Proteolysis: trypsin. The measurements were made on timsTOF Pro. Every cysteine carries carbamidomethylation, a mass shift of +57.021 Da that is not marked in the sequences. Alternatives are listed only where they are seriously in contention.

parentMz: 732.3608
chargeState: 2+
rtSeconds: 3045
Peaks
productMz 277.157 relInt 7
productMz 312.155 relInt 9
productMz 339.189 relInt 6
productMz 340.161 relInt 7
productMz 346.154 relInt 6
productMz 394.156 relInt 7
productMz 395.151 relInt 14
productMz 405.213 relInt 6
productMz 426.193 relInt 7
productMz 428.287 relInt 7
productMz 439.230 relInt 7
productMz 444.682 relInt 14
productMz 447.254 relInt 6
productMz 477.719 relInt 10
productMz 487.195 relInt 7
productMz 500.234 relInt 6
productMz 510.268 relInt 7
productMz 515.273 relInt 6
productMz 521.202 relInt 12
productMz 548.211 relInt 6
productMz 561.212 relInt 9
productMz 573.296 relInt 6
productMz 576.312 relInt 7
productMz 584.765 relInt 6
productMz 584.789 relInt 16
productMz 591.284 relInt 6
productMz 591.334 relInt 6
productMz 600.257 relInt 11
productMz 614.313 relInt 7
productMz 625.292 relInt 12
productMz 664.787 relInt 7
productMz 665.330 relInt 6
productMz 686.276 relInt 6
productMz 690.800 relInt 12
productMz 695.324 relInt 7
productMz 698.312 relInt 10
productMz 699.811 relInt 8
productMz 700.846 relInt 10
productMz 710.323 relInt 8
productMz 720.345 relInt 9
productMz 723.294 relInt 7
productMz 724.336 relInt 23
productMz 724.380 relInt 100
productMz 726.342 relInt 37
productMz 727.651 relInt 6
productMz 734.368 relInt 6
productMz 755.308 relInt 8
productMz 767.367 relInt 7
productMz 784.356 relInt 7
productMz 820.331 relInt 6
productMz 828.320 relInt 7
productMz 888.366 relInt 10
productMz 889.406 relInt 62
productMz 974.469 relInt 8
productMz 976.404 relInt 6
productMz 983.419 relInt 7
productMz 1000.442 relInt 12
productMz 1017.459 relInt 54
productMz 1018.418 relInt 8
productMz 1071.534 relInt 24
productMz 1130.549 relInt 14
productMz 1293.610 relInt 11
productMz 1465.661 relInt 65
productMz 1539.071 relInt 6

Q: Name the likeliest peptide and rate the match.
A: AVYLQYTDATYR
Match probability: 99%
Other possibilities: nothing close

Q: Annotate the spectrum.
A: [(405.213, "internal YLQ"), (439.230, "y3"), (500.234, "y8-H2O^2+"), (510.268, "y4"), (625.292, "y5"), (726.342, "y6"), (889.406, "y7"), (1000.442, "y8-NH3"), (1017.459, "y8"), (1130.549, "y9"), (1293.610, "y10")]

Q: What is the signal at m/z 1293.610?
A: m/z 1293.610 = y10; the last 10 residues (YLQYTDATYR), charge 1+.

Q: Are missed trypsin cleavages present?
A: It has none.

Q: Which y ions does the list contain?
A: y3, y4, y5, y6, y7, y8, y9 and y10.

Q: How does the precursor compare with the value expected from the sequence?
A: -1.5 ppm, based on a calculated m/z of 732.3619.